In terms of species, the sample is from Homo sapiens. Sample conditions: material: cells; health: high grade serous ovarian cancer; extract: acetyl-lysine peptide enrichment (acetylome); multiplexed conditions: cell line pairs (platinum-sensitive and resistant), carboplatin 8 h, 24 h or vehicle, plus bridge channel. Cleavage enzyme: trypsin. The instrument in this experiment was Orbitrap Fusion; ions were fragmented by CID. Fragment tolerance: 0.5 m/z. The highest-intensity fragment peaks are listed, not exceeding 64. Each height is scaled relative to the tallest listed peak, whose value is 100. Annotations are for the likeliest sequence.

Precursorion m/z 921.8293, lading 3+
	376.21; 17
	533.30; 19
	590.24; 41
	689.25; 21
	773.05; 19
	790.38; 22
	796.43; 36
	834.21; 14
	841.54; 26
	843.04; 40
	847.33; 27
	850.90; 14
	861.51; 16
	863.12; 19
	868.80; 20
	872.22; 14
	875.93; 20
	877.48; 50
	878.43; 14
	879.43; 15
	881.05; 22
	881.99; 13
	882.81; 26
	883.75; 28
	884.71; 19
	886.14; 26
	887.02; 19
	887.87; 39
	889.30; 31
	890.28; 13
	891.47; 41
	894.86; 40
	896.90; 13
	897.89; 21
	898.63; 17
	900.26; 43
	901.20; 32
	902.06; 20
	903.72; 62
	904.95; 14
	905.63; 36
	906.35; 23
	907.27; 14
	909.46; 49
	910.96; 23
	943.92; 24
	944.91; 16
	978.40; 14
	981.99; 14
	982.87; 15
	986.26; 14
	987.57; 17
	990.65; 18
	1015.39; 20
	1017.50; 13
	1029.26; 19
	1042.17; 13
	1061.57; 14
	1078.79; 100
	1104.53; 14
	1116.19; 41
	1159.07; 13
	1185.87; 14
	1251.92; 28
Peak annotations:
533.30: y5
590.24: y6
790.38: y8
877.48: y9
990.65: y10
1061.57: y11
981.99: y20^2+
889.30: b6
1017.50: b7
773.05: b12^2+
887.87: b15^2+
943.92: b16^2+
987.57: b17^2+
1116.19: b20^2+
1251.92: b23^2+
843.04: b14-H2O^2+
689.25: y7 or b4
878.43: y9 isotope
890.28: b6 isotope
Peptide call: (tmt)-TQETLSQAGQK(ac)TSAALSTVGSAISR
Confidence: very high
PTMs: a TMT 6/10/11-plex tag on the N-terminus and acetylation on K11; Elemental formula: C112[13C]4H200N33[15N]O43; Calculated monoisotopic mass: 2762.4613 Da; Error: +1.7 ppm; Intensity explained: 30%; Backbone bonds with an ion: 11 of 24; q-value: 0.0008; Source protein: Tumor protein D54 (TPD52L2, O43399); Location: 129-153; Order not fixed by the main ion series: T1-L5, A8-T12, S13-A14, T18-V19, S21-I23, S24-R25